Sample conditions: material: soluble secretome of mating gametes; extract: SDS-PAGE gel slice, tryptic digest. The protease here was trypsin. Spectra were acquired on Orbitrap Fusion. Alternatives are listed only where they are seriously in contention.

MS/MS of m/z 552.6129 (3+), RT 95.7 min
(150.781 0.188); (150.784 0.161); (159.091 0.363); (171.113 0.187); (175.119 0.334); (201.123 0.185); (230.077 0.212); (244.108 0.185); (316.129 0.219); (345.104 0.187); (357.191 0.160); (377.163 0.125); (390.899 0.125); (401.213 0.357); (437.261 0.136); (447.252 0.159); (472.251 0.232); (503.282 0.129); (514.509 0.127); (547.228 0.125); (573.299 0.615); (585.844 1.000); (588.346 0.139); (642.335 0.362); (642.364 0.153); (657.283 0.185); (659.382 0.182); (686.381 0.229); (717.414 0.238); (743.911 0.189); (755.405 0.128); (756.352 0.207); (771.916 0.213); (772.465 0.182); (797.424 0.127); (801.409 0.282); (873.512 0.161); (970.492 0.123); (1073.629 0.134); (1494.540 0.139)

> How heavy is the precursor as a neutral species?
M = (m/z − 1.00728) × 3 = 1654.817 Da.

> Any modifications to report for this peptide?
No, none.

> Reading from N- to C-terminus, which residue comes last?
R = arginine.

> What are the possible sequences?
NDDLQAVVDLTAPER (confidence 0.99)

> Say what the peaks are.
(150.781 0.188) ?; (150.784 0.161) ?; (159.091 0.363) ?; (171.113 0.187) ?; (175.119 0.334) y1; (201.123 0.185) ?; (230.077 0.212) b2; (244.108 0.185) ?; (316.129 0.219) ?; (345.104 0.187) b3; (357.191 0.160) ?; (377.163 0.125) ?; (390.899 0.125) ?; (401.213 0.357) y3; (437.261 0.136) ?; (447.252 0.159) ?; (472.251 0.232) y4; (503.282 0.129) ?; (514.509 0.127) ?; (547.228 0.125) ?; (573.299 0.615) y5; (585.844 1.000) ?; (588.346 0.139) ?; (642.335 0.362) ?; (642.364 0.153) ?; (657.283 0.185) b6; (659.382 0.182) ?; (686.381 0.229) y6; (717.414 0.238) ?; (743.911 0.189) ?; (755.405 0.128) ?; (756.352 0.207) b7; (771.916 0.213) ?; (772.465 0.182) ?; (797.424 0.127) ?; (801.409 0.282) y7; (873.512 0.161) ?; (970.492 0.123) ?; (1073.629 0.134) ?; (1494.540 0.139) ?
Probably mixed in: LGWEPTVTLADGLKR, charge 3, m/z 552.64; its peaks: b2 = 171.113; b3 = 357.191; y5 = 588.346; y6 = 659.382; y7 = 772.465; y8 = 873.512; y10 = 1073.629